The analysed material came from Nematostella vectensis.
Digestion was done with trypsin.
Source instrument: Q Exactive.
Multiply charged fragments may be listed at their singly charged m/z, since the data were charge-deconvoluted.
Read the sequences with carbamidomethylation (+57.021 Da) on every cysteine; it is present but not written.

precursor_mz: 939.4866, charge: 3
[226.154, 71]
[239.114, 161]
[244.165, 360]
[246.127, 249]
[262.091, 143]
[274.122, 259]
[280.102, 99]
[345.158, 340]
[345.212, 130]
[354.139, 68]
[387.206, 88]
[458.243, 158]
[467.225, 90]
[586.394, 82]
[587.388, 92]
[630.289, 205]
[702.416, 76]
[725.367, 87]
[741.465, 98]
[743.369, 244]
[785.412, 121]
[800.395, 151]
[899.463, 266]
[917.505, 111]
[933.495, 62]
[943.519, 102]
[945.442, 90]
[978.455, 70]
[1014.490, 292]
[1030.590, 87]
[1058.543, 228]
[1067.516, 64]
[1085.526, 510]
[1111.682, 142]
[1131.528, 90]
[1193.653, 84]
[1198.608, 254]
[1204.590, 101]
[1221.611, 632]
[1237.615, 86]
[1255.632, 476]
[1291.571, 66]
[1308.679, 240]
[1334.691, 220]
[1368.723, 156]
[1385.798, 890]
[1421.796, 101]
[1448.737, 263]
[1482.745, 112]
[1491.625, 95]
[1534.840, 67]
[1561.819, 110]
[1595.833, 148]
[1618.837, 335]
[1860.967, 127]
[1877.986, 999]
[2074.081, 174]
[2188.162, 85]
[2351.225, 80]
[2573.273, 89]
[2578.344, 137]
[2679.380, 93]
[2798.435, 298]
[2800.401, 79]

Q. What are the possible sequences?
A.
* HTDLYLGVDALGLNIYDQNDKLTPK, 0.99

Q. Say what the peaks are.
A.
y2-18: 226.15
b2: 239.11
y2: 244.17
y3: 345.21
b3: 354.14
b4: 467.23
y5: 586.39
b5: 630.29
b6-18: 725.37
b6: 743.37
b7: 800.40
b8: 899.46
y8: 943.52
b9: 1014.49
y9: 1058.54
b10-18: 1067.52
b10: 1085.53
b11: 1198.61
y10-17: 1204.59
y10: 1221.61
b12-18: 1237.62
b12: 1255.63
y11: 1334.69
b13: 1368.72
y12: 1448.74
b14: 1482.75
y13: 1561.82
b15: 1595.83
y14: 1618.84
y19: 2074.08
b23: 2573.27
y23: 2578.34
y24: 2679.38

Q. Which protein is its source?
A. FERM domain-containing protein (NEMVEDRAFT_v1g247943, A7SXF9), residues 215 to 239.

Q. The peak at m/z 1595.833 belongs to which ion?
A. m/z 1595.833 is labelled b15, which refers to the first 15 residues (HTDLYLGVDALGLNI), charge 1+.

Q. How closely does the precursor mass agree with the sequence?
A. Calculated m/z 939.4870 implies an error of -0.4 ppm.

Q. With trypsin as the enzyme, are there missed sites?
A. Cleavage was missed after K21, for a total of 1.